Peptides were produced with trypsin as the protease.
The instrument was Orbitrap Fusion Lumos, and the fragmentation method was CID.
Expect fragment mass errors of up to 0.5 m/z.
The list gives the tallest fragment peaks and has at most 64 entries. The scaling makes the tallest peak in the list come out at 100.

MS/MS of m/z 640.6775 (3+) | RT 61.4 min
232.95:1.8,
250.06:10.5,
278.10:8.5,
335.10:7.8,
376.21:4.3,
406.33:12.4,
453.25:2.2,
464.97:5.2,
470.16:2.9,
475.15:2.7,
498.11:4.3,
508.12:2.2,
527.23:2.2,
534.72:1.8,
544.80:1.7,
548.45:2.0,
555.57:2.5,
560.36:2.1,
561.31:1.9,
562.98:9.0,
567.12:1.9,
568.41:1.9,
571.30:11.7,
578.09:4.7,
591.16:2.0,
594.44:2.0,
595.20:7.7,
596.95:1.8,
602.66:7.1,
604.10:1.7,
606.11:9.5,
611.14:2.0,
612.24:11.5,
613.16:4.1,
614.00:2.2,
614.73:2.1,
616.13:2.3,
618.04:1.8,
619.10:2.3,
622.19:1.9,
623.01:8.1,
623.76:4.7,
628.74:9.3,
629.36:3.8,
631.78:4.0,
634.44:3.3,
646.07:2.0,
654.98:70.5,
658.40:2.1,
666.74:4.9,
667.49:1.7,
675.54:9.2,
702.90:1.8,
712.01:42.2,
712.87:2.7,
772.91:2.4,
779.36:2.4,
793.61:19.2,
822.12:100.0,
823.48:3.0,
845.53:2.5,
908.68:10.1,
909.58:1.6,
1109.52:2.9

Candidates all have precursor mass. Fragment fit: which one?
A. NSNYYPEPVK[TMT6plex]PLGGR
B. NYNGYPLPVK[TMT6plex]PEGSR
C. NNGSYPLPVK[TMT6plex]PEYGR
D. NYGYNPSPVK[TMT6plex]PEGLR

Option D: NYGYNPSPVK[TMT6plex]PEGLR.

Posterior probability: 99%
Peaks accounted for: 250.06 a2; 278.10 b2; 335.10 b3; 464.97 y6 2+; 470.16 a4; 498.11 b4; 562.98 y8 2+; 571.30 y5; 595.20 b5-NH3; 606.11 y9 2+; 612.24 b5; 613.16 b5 13C; 654.98 y10 2+; 675.54 b10 2+; 712.01 y11 2+; 793.61 y12 2+; 822.12 y13 2+